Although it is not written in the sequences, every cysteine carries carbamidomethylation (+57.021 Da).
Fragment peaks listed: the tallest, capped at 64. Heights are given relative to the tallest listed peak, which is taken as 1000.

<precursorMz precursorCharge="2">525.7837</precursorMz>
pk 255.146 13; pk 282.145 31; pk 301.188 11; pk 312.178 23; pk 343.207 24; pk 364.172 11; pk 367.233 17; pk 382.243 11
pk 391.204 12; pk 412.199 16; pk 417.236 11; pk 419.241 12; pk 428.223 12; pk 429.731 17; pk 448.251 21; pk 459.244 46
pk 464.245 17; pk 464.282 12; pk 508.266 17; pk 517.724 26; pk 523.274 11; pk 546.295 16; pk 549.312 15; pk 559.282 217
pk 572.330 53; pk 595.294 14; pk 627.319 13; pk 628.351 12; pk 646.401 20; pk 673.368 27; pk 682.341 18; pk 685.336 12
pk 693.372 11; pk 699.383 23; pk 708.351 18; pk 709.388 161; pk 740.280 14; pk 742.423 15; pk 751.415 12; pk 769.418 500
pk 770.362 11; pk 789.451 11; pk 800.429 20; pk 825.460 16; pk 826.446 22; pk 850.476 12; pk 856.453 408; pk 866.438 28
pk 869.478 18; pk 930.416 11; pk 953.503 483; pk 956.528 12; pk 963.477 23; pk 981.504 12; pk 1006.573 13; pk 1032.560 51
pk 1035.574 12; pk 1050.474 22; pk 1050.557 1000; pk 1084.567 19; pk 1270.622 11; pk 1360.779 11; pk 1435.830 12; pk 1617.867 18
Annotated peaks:
343.207,y3
559.282,y5
769.418,y7
856.453,y8
953.503,y9
282.145,b3
708.351,b7
255.146,y2-NH3
751.415,y7-H2O
1050.557,p
Call: PPSPISEAPR
How sure: high
Formula: C46H75N13O15
Calculated monoisotopic mass: 1049.5506 Da
Precursor mass error: +2.2 ppm
Share of listed intensity explained: 71%
Cleavages seen: 5 of 9
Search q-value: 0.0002
Protein: Stathmin-2 (Stmn2, P55821)
Protein positions: 60-69
Taxon: Mus musculus
Order taken from the database: P4-I5, S6-E7, A8-R10

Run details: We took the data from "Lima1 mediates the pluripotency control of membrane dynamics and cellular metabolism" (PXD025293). The sample derives from Mus musculus. Sample conditions: treatment: proximity-dependent biotinylation of Lima1 interactors; extract: anti-biotin antibody enrichment of biotinylated peptides. Proteins were proteolysed with trypsin. Instrument used: timsTOF Pro. Fragments with a clear isotope pattern were recalculated as singly charged ions.